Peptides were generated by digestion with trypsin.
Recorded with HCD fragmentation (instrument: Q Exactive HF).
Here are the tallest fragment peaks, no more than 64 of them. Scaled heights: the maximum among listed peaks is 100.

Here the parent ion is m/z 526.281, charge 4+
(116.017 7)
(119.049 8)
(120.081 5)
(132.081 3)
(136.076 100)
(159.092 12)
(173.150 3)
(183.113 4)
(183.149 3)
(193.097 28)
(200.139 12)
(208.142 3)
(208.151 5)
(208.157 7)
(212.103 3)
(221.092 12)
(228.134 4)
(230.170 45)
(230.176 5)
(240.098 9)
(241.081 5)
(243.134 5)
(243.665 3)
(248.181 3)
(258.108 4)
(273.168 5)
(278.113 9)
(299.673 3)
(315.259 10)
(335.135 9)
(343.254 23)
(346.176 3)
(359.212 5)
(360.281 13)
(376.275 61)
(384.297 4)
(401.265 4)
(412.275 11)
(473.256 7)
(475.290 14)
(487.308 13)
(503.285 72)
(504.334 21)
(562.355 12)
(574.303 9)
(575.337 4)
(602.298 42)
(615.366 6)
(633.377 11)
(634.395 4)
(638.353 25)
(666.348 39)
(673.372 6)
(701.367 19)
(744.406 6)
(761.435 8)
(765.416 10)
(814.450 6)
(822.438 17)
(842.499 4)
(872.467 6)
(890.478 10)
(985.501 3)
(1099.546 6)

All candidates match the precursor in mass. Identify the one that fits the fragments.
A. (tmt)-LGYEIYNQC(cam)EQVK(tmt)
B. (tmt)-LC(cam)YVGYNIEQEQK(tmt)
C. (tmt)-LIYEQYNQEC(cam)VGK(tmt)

(B)

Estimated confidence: very strong
Ions assigned: 136.076 (Y immonium), 503.285 (b2+), 376.275 (y1+), 230.170 (cleaved tag), 666.348 (b3+), 193.097 (internal GY-CO), 638.353 (a3+), 343.254 (b1+), 504.334 (y2+), 701.367 (parent+++), 822.438 (b5+), 475.290 (a2+), 487.308 (y2-NH3+), 221.092 (internal GY), 200.139 (internal NI-CO), 633.377 (y3+), 315.259 (a1+), 890.478 (y5+), 765.416 (b4+), 278.113 (internal YN), 335.135 (internal GYN), 240.098 (internal EQ-H2O), 761.435 (y4+), 615.366 (y3-H2O+), 872.467 (y5-H2O+), 744.406 (y4-NH3+), 1099.546 (b7+), 243.134 (internal IE), 228.134 (internal NI), 258.108 (internal EQ), 985.501 (b6+)